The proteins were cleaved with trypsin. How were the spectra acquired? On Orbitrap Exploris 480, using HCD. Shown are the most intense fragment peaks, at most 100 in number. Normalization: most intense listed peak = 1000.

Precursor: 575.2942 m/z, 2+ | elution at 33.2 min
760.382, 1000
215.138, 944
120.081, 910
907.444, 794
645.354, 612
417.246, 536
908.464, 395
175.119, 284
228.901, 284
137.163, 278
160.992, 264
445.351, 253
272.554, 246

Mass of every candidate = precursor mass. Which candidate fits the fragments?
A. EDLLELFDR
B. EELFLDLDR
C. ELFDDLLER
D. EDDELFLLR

(C)
Matched b and y ions stand at 1 for A, 1 for B, 5 for C and 1 for D.

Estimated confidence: 0.99
Labelled peaks:
* 120.081 = F immonium
* 175.119 = y1
* 215.138 = a2
* 417.246 = y3
* 645.354 = y5
* 760.382 = y6
* 907.444 = y7